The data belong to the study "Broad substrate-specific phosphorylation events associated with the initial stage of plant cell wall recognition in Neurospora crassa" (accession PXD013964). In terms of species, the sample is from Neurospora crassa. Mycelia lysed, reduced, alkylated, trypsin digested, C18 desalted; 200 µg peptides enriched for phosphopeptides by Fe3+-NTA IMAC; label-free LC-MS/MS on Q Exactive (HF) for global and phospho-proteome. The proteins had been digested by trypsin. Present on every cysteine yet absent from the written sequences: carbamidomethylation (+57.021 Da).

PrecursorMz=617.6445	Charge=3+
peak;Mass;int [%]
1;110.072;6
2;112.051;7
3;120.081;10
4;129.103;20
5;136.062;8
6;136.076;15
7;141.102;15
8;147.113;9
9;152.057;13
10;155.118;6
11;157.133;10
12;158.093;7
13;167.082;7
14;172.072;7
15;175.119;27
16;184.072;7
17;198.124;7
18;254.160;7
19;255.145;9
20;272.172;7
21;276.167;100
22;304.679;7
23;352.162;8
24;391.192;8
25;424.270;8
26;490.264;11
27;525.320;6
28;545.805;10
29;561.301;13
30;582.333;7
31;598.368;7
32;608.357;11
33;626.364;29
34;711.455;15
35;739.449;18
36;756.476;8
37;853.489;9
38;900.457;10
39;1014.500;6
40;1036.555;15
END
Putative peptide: RPGITTINGGS(+79.97)VGAVDTR, probability 99%
Modifications: phosphorylation on S11
Formula: C73H128N25O29P
Calculated monoisotopic mass: 1849.9047 Da
Precursor mass error: +3.7 ppm
Intensity explained: 63%
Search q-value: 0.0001
Organism: Neurospora crassa
Measured neutral mass: 1849.912 Da
Peaks accounted for: y1-NH3+ at 158.093 | internal NG at 172.072 | y1+ at 175.119 | b2+ at 254.160 | y2+ at 276.167 | b6-H2O++ at 304.679 | y3+ at 391.192 | b4+ at 424.270 | y4+ at 490.264 | b5+ at 525.320 | y5+ at 561.301 | a6+ at 598.368 | b6-H2O+ at 608.357 | b6+ at 626.364 | a7+ at 711.455 | b7+ at 739.449 | b8+ at 853.489 | y10-H3PO4+ at 900.457 | y11-H3PO4+ at 1014.500 | b11-H3PO4+ at 1036.555